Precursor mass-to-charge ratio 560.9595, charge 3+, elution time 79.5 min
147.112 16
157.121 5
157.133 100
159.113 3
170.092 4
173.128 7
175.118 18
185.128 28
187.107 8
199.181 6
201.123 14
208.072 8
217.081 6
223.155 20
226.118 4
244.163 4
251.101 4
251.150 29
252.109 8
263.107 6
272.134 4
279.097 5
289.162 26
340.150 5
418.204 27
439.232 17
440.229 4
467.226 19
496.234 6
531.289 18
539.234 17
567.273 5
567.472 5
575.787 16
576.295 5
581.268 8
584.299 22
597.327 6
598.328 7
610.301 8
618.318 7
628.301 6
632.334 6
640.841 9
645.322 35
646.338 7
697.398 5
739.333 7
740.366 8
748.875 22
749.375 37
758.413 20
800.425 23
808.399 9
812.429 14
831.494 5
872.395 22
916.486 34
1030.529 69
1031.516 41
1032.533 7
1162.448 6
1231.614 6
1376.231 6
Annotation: 175.118 = y1 +R, 289.162 = y2 +N, 418.204 = y3 +E, 531.289 = y4 +I, 645.322 = y5 +N, 758.413 = y6 +L, 916.486 = y8 +GT, 1030.529 = y9 +N, 584.299 = y10++ +H, 640.841 = y11++ +L, 748.875 = y13++ +TD, 185.128 = b2 +AI, 575.787 = b11++, 632.334 = b12++ +I, 272.134 = y2-NH3, 628.301 = y5-NH3, 740.366 = y13-NH3++, 567.273 = b11-NH3++, 157.133 = a2, 217.081 = internal TD, 223.155 = internal LH-CO, 251.150 = internal LH, 252.109 = internal HN, 467.226 = internal TDLH, 749.375 = y13++ isotope
Peptide: AITDLHNGTLNIENR (prob. 99%)
PTMs: none | Monoisotopic mass: 1679.8591 Da | Intensity explained: 63% | Bond coverage: 11 of 14 | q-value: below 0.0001 | Protein's organism: Bdellovibrio bacteriovorus

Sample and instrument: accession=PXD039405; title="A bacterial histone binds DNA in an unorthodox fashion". The sample: organism: Bdellovibrio bacteriovorus; material: cells; extract: whole cell extract; method: Q Exactive, HCD, 120 min gradient. Proteolysis: trypsin. For these spectra the fragmentation method was HCD.